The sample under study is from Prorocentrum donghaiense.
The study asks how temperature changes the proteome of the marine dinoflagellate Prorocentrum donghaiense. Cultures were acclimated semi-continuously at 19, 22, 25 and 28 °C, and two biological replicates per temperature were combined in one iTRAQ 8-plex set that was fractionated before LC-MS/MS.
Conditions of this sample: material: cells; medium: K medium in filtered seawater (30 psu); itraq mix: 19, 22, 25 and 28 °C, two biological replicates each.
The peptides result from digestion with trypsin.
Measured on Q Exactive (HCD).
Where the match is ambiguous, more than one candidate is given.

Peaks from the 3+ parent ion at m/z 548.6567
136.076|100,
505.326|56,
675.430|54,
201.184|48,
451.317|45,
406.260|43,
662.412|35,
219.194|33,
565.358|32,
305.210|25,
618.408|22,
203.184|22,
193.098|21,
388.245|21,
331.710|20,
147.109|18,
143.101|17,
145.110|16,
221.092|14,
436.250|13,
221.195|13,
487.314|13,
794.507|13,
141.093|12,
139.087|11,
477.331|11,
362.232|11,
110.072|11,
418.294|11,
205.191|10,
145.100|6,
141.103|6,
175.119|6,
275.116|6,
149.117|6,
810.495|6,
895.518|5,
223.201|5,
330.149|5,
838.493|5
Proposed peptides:
#1 [+304.2054]-TVIGYGSPNK[+304.2054] - 0.99
Formula: C60[13C]14H122N18[15N]2O21
Precursor mass error: -1.3 ppm
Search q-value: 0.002
Observed mass: 1642.948 Da
Stretches of unproven order: none
Marked peaks:
Y immonium	136.076
GY-CO internal	193.098
GY internal	221.092
cleaved tag	305.210
y3++	331.710
b1+	406.260
y1+	451.317
a2+	477.331
b2-H2O+	487.314
b2+	505.326
y2+	565.358
b3+	618.408
y3+	662.412
b4+	675.430
a5+	810.495
b5+	838.493
b6+	895.518